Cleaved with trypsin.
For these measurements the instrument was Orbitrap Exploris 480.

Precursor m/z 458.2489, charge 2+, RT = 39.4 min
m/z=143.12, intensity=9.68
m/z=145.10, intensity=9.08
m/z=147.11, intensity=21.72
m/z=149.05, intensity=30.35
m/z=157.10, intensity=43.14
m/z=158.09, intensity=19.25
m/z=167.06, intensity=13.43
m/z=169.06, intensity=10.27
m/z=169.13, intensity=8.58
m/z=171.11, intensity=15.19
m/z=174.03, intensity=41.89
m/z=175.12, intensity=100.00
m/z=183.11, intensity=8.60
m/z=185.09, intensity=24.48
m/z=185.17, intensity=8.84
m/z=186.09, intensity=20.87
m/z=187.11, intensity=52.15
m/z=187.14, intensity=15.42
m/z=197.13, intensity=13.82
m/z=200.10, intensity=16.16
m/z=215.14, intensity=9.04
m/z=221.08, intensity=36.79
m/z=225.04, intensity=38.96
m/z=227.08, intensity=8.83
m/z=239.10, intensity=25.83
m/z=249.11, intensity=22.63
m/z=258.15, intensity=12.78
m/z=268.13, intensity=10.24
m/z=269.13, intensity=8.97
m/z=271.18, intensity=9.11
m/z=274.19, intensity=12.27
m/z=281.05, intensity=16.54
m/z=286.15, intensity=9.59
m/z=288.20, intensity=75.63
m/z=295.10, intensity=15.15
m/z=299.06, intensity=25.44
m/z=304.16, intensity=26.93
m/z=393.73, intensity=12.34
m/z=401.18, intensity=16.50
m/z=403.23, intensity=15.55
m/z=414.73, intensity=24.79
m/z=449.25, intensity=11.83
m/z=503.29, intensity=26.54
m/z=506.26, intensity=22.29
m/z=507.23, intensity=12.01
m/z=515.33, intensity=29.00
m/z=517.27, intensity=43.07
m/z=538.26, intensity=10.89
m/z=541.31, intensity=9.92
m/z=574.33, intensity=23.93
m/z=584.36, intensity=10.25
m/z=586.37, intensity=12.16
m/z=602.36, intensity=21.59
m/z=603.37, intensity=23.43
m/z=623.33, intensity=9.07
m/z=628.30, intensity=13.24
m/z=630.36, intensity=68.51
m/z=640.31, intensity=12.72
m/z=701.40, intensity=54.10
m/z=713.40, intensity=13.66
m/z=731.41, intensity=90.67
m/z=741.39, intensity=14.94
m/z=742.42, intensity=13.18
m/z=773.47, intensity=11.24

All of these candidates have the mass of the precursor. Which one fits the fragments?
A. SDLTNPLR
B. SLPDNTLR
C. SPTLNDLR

C.

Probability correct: 99%
Fragment ions: y1 = 175.12, y2 = 288.20, y3 = 403.23, y4 = 517.27, y5 = 630.36, y6 = 731.41, y7 2+ = 414.73, b2 = 185.09, b6 = 628.30, y1-NH3 = 158.09, y2-NH3 = 271.18, y6-H2O = 713.40, b3-H2O = 268.13, a2 = 157.10, a3 = 258.15, precursor-H2O 2+ = 449.25, internal TL-CO = 187.14, internal TL-H2O = 197.13, internal TL = 215.14